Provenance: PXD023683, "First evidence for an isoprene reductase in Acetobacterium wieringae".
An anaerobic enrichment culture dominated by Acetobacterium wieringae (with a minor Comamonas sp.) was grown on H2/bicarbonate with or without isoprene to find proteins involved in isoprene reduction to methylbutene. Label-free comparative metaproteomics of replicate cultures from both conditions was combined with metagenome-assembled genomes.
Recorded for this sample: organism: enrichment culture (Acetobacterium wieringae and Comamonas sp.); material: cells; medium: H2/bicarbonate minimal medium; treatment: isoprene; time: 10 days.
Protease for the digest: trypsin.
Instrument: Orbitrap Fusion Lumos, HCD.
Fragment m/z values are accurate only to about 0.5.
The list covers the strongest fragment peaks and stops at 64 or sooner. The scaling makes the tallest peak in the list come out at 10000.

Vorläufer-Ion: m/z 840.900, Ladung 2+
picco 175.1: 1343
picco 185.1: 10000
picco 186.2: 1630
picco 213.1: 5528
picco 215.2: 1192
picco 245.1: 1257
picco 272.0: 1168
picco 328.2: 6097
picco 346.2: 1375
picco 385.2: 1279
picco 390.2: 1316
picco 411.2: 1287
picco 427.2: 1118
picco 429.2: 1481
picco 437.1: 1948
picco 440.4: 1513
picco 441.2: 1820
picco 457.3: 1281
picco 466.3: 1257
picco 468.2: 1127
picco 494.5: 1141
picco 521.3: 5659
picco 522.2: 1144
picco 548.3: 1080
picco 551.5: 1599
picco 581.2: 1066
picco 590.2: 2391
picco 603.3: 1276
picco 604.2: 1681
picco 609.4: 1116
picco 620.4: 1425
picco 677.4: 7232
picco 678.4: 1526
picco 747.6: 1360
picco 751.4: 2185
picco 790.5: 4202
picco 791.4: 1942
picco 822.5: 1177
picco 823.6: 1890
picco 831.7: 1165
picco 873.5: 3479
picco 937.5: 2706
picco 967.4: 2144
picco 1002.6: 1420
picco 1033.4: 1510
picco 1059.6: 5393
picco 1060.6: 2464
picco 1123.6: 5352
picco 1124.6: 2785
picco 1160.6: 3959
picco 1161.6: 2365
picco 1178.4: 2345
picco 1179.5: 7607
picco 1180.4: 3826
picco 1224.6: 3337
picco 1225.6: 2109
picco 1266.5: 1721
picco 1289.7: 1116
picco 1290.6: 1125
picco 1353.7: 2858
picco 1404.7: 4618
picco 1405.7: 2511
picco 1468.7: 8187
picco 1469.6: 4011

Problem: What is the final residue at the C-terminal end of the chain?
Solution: It is arginine (R).

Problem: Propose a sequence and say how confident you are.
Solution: VIDETGEM[Oxidation]LGVMNTR (confidence 99%)

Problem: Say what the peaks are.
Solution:
- y_1, 175.1
- a_2, 185.1
- b_2, 213.1
- b_3, 328.2
- y_3, 390.2
- a_4, 429.2
- b_4, 457.3
- y_4, 521.3
- y_4 13C, 522.2
- y_5-NH3, 603.3
- y_5, 620.4
- y_6, 677.4
- y_6 13C, 678.4
- y_7, 790.5
- y_7 13C, 791.4
- y_8, 937.5
- y_10, 1123.6
- y_10 13C, 1124.6
- b_11, 1160.6
- b_11 13C, 1161.6
- y_11, 1224.6
- y_11 13C, 1225.6
- y_12, 1353.7
- b_13, 1405.7
- y_13, 1468.7
- y_13 13C, 1469.6

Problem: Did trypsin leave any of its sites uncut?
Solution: No.

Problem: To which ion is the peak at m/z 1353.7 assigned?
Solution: The signal at m/z 1353.7 is annotated y_12: the last 12 residues (ETGEMLGVMNTR), charge 1+.

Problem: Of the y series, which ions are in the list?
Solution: y1, y3, y4, y5, y6, y7, y8, y10, y11, y12 and y13.